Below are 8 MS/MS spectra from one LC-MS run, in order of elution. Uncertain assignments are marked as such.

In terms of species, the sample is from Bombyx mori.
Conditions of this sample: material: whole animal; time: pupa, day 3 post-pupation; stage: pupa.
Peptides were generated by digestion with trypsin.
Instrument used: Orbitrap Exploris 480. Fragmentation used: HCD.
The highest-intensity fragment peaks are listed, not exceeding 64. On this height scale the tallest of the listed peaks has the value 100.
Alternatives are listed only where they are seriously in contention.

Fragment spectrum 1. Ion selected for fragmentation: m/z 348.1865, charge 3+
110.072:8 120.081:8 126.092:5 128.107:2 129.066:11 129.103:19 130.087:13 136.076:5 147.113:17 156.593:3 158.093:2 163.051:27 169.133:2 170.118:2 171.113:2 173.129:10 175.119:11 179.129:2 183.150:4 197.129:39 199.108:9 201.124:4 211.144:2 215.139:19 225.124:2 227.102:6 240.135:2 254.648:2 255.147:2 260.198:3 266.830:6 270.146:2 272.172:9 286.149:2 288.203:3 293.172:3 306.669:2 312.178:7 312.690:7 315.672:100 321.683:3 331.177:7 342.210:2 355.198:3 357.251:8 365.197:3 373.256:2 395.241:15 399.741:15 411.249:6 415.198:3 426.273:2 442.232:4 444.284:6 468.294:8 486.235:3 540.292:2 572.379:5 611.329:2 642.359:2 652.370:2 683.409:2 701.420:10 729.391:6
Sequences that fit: unassigned

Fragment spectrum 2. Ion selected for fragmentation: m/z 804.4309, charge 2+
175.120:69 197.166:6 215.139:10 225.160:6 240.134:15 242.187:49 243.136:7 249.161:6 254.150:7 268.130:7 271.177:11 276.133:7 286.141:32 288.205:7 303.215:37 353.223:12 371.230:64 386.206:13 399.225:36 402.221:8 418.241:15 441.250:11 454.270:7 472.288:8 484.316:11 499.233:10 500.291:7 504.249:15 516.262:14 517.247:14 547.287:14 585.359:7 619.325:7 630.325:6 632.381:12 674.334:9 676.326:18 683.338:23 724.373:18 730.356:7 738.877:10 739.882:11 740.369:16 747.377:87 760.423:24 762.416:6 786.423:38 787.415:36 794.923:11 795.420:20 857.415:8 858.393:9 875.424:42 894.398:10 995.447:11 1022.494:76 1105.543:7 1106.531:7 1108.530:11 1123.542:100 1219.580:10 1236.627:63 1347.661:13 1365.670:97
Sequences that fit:
* IKELTFQAEEDRK with an M+1 precursor: 0.99
PTMs: none; Elemental formula: C70H115N19O24; Monoisotopic mass: 1605.8362 Da
Ions assigned:
175.120 69 ?
197.166 6 ?
215.139 10 int LT
225.160 6 b(2)-NH3
240.134 15 ?
242.187 49 b(2)
243.136 7 int EL
249.161 6 ?
254.150 7 ?
268.130 7 ?
271.177 11 ?
276.133 7 int FQ
286.141 32 ?
288.205 7 ?
303.215 37 y(2)
353.223 12 b(3)-H2O
371.230 64 b(3)
386.206 13 ?
399.225 36 ?
402.221 8 ?
418.241 15 y(3)
441.250 11 ?
454.270 7 ?
472.288 8 ?
484.316 11 b(4)
499.233 10 ?
500.291 7 ?
504.249 15 ?
516.262 14 ?
517.247 14 ?
547.287 14 y(4)
585.359 7 b(5)
619.325 7 ?
630.325 6 ?
632.381 12 ?
674.334 9 y(11)-H2O^2+
676.326 18 y(5)
683.338 23 y(11)^2+
724.373 18 ?
730.356 7 ?
738.877 10 y(12)-NH3^2+
739.882 11 ?
740.369 16 ?
747.377 87 ?
760.423 24 ?
762.416 6 ?
786.423 38 ?
787.415 36 ?
794.923 11 prec-H2O^2+
795.420 20 prec-NH3^2+
857.415 8 y(7)-H2O
858.393 9 y(7)-NH3
875.424 42 y(7)
894.398 10 ?
995.447 11 ?
1022.494 76 y(8)
1105.543 7 ?
1106.531 7 ?
1108.530 11 ?
1123.542 100 y(9)
1219.580 10 ?
1236.627 63 y(10)
1347.661 13 y(11)-H2O
1365.670 97 y(11)

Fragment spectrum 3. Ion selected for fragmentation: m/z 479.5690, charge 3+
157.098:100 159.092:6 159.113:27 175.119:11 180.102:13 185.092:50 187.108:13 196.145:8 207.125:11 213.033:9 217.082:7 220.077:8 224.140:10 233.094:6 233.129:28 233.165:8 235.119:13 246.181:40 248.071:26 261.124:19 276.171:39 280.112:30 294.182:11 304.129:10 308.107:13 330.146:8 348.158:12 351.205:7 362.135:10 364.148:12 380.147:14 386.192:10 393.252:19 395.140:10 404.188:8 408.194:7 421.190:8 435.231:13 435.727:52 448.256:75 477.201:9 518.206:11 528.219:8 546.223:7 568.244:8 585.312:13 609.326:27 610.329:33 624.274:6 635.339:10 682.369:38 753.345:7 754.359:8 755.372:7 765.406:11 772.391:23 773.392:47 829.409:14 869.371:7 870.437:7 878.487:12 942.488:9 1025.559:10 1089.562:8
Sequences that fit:
* VSC(cam)FLM(ox)PHPGFK with an M+1 precursor: 0.99
PTMs: carbamidomethylation on C3 and oxidation on M6; Elemental formula: C66H98N16O16S2; Monoisotopic mass: 1434.6788 Da; Organism: Bombyx mori
Ions assigned:
157.098 100 ?
159.092 6 ?
159.113 27 a(2)
175.119 11 ?
180.102 13 ?
185.092 50 ?
187.108 13 b(2)
196.145 8 ?
207.125 11 ?
213.033 9 ?
217.082 7 ?
220.077 8 ?
224.140 10 ?
233.094 6 ?
233.129 28 ?
233.165 8 ?
235.119 13 ?
246.181 40 ?
248.071 26 ?
261.124 19 ?
276.171 39 y(2)-H2O
280.112 30 ?
294.182 11 y(2)
304.129 10 ?
308.107 13 ?
330.146 8 ?
348.158 12 ?
351.205 7 y(3)
362.135 10 ?
364.148 12 ?
380.147 14 ?
386.192 10 ?
393.252 19 ?
395.140 10 ?
404.188 8 ?
408.194 7 ?
421.190 8 ?
435.231 13 ?
435.727 52 ?
448.256 75 y(4)
477.201 9 ?
518.206 11 ?
528.219 8 ?
546.223 7 ?
568.244 8 ?
585.312 13 y(5)
609.326 27 ?
610.329 33 ?
624.274 6 ?
635.339 10 ?
682.369 38 y(6)
753.345 7 ?
754.359 8 ?
755.372 7 ?
765.406 11 y(7)-CH4SO
772.391 23 ?
773.392 47 ?
829.409 14 y(7)
869.371 7 ?
870.437 7 ?
878.487 12 y(8)-CH4SO
942.488 9 y(8)
1025.559 10 y(9)-CH4SO
1089.562 8 y(9)

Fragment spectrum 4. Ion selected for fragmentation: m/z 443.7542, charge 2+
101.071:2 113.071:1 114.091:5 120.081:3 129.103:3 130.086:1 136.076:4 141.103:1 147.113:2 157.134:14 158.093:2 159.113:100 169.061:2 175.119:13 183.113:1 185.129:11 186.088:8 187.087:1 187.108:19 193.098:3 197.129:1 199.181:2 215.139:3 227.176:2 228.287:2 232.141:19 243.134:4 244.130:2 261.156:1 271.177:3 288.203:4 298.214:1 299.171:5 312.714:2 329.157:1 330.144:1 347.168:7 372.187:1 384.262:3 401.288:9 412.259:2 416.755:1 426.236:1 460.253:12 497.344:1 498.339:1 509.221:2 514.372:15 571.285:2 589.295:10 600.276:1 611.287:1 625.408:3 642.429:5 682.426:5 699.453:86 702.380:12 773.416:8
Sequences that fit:
* LALEIN(deam)GR: 0.99
PTMs: deamidation on N6; Elemental formula: C38H67N11O13; Monoisotopic mass: 885.4920 Da; Organism: Bombyx mori
Ions assigned:
101.071 2 ?
113.071 1 ?
114.091 5 ?
120.081 3 ?
129.103 3 ?
130.086 1 ?
136.076 4 ?
141.103 1 ?
147.113 2 ?
157.134 14 a(2)
158.093 2 y(1)-NH3
159.113 100 ?
169.061 2 ?
175.119 13 y(1)
183.113 1 ?
185.129 11 b(2)
186.088 8 ?
187.087 1 ?
187.108 19 ?
193.098 3 ?
197.129 1 ?
199.181 2 ?
215.139 3 ?
227.176 2 ?
228.287 2 ?
232.141 19 y(2)
243.134 4 ?
244.130 2 ?
261.156 1 ?
271.177 3 ?
288.203 4 ?
298.214 1 b(3)
299.171 5 ?
312.714 2 ?
329.157 1 y(3)-H2O
330.144 1 y(3)-NH3
347.168 7 y(3)
372.187 1 ?
384.262 3 ?
401.288 9 ?
412.259 2 ?
416.755 1 ?
426.236 1 ?
460.253 12 y(4)
497.344 1 ?
498.339 1 ?
509.221 2 ?
514.372 15 ?
571.285 2 y(5)-H2O
589.295 10 y(5)
600.276 1 ?
611.287 1 ?
625.408 3 ?
642.429 5 ?
682.426 5 ?
699.453 86 ?
702.380 12 y(6)
773.416 8 y(7)

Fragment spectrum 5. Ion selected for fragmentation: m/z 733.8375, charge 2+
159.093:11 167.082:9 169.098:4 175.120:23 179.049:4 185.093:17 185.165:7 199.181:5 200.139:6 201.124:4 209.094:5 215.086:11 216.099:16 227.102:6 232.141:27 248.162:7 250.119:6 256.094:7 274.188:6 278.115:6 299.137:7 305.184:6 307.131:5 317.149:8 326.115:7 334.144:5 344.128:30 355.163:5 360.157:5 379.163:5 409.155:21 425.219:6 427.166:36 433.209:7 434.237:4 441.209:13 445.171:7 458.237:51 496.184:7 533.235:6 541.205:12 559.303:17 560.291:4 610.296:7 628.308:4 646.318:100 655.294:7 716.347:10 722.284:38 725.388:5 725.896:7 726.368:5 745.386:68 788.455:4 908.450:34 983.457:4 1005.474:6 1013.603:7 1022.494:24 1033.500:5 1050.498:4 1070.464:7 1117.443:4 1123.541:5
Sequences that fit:
* C(pyrocam)VTTNYVSTPEGR: 0.70
* none of these: 0.30
Ions assigned:
159.093 11 ?
167.082 9 ?
169.098 4 ?
175.120 23 y(1)
179.049 4 ?
185.093 17 ?
185.165 7 ?
199.181 5 ?
200.139 6 ?
201.124 4 int VT
209.094 5 int PE-H2O
215.086 11 a(2)
216.099 16 int TN
227.102 6 int PE
232.141 27 y(2)
248.162 7 ?
250.119 6 int NY-CO
256.094 7 ?
274.188 6 ?
278.115 6 int NY
299.137 7 int TTN-H2O
305.184 6 ?
307.131 5 ?
317.149 8 int TTN
326.115 7 b(3)-H2O
334.144 5 ?
344.128 30 b(3)
355.163 5 ?
360.157 5 ?
379.163 5 int TNY
409.155 21 ?
425.219 6 ?
427.166 36 b(4)-H2O
433.209 7 ?
434.237 4 ?
441.209 13 y(4)-NH3
445.171 7 ?
458.237 51 y(4)
496.184 7 ?
533.235 6 ?
541.205 12 b(5)-H2O
559.303 17 ?
560.291 4 ?
610.296 7 ?
628.308 4 y(6)-H2O
646.318 100 y(6)
655.294 7 ?
716.347 10 ?
722.284 38 b(6)
725.388 5 ?
725.896 7 ?
726.368 5 ?
745.386 68 y(7)
788.455 4 ?
908.450 34 y(8)
983.457 4 ?
1005.474 6 y(9)-NH3
1013.603 7 ?
1022.494 24 y(9)
1033.500 5 ?
1050.498 4 ?
1070.464 7 ?
1117.443 4 ?
1123.541 5 y(10)

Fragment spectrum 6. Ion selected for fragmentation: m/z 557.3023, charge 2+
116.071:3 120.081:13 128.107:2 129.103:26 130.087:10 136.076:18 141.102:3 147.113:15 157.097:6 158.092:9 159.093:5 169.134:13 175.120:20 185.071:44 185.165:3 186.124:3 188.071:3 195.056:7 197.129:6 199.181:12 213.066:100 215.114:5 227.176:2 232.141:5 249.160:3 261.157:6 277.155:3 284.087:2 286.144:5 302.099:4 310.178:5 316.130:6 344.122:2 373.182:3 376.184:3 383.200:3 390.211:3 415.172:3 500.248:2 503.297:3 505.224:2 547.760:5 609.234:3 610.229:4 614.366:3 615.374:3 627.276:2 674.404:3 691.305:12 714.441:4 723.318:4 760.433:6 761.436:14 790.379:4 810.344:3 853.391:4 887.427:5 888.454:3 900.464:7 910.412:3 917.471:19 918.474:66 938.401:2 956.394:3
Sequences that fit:
* LIPVWEN(deam)NK: 0.80
* LIPVWENN(deam)K: 0.10
The peaks do not settle the modification site.
Ions assigned (top candidate):
116.071 3 ?
120.081 13 ?
128.107 2 ?
129.103 26 y(1)-H2O
130.087 10 y(1)-NH3
136.076 18 ?
141.102 3 ?
147.113 15 y(1)
157.097 6 ?
158.092 9 ?
159.093 5 imm(W)
169.134 13 ?
175.120 20 ?
185.071 44 ?
185.165 3 ?
186.124 3 ?
188.071 3 ?
195.056 7 ?
197.129 6 ?
199.181 12 a(2)
213.066 100 ?
215.114 5 ?
227.176 2 b(2)
232.141 5 ?
249.160 3 ?
261.157 6 y(2)
277.155 3 ?
284.087 2 ?
286.144 5 ?
302.099 4 ?
310.178 5 ?
316.130 6 ?
344.122 2 ?
373.182 3 ?
376.184 3 y(3)
383.200 3 ?
390.211 3 ?
415.172 3 ?
500.248 2 ?
503.297 3 ?
505.224 2 y(4)
547.760 5 ?
609.234 3 ?
610.229 4 ?
614.366 3 ?
615.374 3 ?
627.276 2 ?
674.404 3 ?
691.305 12 y(5)
714.441 4 ?
723.318 4 ?
760.433 6 ?
761.436 14 ?
790.379 4 y(6)
810.344 3 ?
853.391 4 ?
887.427 5 y(7)
888.454 3 ?
900.464 7 ?
910.412 3 ?
917.471 19 ?
918.474 66 ?
938.401 2 ?
956.394 3 ?

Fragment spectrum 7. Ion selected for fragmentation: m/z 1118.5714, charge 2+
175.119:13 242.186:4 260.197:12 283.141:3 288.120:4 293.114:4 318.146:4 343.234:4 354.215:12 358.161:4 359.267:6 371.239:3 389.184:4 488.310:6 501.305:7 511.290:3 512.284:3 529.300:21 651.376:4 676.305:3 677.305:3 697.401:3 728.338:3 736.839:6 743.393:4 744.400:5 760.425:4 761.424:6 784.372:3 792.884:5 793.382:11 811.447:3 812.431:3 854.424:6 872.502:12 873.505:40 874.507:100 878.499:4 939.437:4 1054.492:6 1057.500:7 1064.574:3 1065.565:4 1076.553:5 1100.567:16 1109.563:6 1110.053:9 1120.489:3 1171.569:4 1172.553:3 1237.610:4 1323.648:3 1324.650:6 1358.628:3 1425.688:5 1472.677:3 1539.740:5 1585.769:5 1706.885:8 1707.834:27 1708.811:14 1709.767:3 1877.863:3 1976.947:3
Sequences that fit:
* KLTGEPAN(deam)TSGDADNLYEVLK: 0.70
* KLTGEPANTSGDADN(deam)LYEVLK: 0.20
Organism: Bombyx mori
Ions assigned (top candidate):
175.119 13 ?
242.186 4 b(2)
260.197 12 y(2)
283.141 3 ?
288.120 4 int TGE
293.114 4 ?
318.146 4 ?
343.234 4 b(3)
354.215 12 ?
358.161 4 ?
359.267 6 y(3)
371.239 3 ?
389.184 4 ?
488.310 6 y(4)
501.305 7 a(5)
511.290 3 b(5)-H2O
512.284 3 b(5)-NH3
529.300 21 b(5)
651.376 4 y(5)
676.305 3 ?
677.305 3 ?
697.401 3 b(7)
728.338 3 ?
736.839 6 b(15)^2+
743.393 4 ?
744.400 5 ?
760.425 4 ?
761.424 6 ?
784.372 3 b(16)-H2O^2+
792.884 5 ?
793.382 11 b(16)^2+
811.447 3 ?
812.431 3 b(8)
854.424 6 y(16)^2+
872.502 12 ?
873.505 40 ?
874.507 100 ?
878.499 4 y(7)
939.437 4 b(18)^2+
1054.492 6 y(20)^2+
1057.500 7 b(11)
1064.574 3 y(9)
1065.565 4 ?
1076.553 5 ?
1100.567 16 ?
1109.563 6 prec-H2O^2+
1110.053 9 prec-NH3^2+
1120.489 3 ?
1171.569 4 ?
1172.553 3 b(12)
1237.610 4 ?
1323.648 3 y(12)
1324.650 6 ?
1358.628 3 b(14)
1425.688 5 ?
1472.677 3 b(15)
1539.740 5 y(14)
1585.769 5 b(16)
1706.885 8 ?
1707.834 27 y(16)
1708.811 14 ?
1709.767 3 ?
1877.863 3 b(18)
1976.947 3 b(19)

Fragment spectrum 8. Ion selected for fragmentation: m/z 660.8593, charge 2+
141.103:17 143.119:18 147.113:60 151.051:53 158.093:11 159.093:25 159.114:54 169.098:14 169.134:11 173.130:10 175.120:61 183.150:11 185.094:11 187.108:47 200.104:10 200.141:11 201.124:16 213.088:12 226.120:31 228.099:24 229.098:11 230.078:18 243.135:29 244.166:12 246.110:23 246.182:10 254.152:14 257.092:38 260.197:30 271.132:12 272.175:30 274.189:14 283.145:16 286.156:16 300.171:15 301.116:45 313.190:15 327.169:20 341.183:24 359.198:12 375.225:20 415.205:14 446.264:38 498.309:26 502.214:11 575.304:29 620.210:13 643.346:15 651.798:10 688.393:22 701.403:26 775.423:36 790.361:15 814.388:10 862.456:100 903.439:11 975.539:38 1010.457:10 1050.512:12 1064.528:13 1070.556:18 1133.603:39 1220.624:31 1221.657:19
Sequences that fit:
* VSGTLSSLEGELK with an M+1 precursor: 0.99
PTMs: none; Elemental formula: C56H98N14O22; Monoisotopic mass: 1318.6980 Da
Ions assigned:
141.103 17 ?
143.119 18 ?
147.113 60 y(1)
151.051 53 ?
158.093 11 ?
159.093 25 ?
159.114 54 a(2)
169.098 14 b(2)-H2O
169.134 11 ?
173.130 10 ?
175.120 61 ?
183.150 11 ?
185.094 11 ?
187.108 47 b(2)
200.104 10 ?
200.141 11 ?
201.124 16 ?
213.088 12 ?
226.120 31 b(3)-H2O
228.099 24 int SGT-H2O
229.098 11 ?
230.078 18 ?
243.135 29 ?
244.166 12 ?
246.110 23 int SGT
246.182 10 ?
254.152 14 ?
257.092 38 ?
260.197 30 y(2)
271.132 12 ?
272.175 30 ?
274.189 14 ?
283.145 16 ?
286.156 16 ?
300.171 15 ?
301.116 45 ?
313.190 15 ?
327.169 20 b(4)-H2O
341.183 24 ?
359.198 12 ?
375.225 20 ?
415.205 14 ?
446.264 38 y(4)
498.309 26 ?
502.214 11 ?
575.304 29 y(5)
620.210 13 ?
643.346 15 ?
651.798 10 ?
688.393 22 y(6)
701.403 26 ?
775.423 36 y(7)
790.361 15 ?
814.388 10 ?
862.456 100 y(8)
903.439 11 ?
975.539 38 y(9)
1010.457 10 ?
1050.512 12 ?
1064.528 13 ?
1070.556 18 ?
1133.603 39 y(11)
1220.624 31 y(12)
1221.657 19 ?